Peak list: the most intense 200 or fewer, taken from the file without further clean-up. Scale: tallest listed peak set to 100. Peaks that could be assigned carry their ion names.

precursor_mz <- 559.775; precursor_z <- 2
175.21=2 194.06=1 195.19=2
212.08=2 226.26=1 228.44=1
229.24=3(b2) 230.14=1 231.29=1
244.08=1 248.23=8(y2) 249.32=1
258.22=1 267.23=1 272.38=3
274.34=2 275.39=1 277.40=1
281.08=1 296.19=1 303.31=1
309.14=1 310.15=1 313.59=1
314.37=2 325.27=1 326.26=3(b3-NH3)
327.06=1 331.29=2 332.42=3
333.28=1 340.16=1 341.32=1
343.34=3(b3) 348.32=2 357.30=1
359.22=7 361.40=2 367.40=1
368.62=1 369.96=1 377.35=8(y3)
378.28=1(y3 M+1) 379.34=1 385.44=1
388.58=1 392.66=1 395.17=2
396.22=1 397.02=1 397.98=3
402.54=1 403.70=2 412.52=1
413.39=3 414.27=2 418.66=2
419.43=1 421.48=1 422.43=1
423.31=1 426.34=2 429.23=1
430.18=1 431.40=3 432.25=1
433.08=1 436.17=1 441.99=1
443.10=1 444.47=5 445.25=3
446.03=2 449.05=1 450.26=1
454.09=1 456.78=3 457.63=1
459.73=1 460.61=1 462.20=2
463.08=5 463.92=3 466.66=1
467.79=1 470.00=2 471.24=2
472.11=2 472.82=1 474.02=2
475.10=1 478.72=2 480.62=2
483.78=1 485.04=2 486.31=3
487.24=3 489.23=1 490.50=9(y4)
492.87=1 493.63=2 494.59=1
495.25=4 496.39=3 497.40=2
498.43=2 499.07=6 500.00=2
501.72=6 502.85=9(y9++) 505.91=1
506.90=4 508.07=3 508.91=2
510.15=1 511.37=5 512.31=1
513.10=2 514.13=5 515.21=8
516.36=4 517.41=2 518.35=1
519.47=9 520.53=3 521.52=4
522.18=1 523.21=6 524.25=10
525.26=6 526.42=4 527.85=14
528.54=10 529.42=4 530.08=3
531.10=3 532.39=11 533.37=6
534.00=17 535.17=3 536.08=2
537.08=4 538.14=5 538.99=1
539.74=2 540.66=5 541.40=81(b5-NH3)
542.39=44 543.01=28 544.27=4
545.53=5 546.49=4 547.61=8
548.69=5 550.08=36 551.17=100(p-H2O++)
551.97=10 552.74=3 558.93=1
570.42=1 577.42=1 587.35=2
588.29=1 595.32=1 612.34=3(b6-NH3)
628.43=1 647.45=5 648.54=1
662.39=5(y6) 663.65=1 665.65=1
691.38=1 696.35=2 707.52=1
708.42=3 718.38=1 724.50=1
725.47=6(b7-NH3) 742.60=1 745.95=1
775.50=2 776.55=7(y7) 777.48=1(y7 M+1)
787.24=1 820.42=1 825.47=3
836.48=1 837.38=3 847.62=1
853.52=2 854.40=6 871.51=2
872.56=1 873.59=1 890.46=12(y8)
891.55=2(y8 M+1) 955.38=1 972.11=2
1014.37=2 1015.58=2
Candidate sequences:
  NNNNTALETK: 0.99
Modified residues: none | Theoretical neutral mass: 1117.5364 Da | Intensity explained: 32% | Bond coverage: 7 of 9 | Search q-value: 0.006 | Measured neutral mass: 1117.535 Da | Residues whose order the peaks leave open: T5-A6, T9-K10

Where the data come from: The study covers Bathymodiolus thermophilus and Bathymodiolus azoricus. Experimental condition: material: gill tissue. Cleavage enzyme: trypsin. Fragment m/z values are accurate only to about 0.5.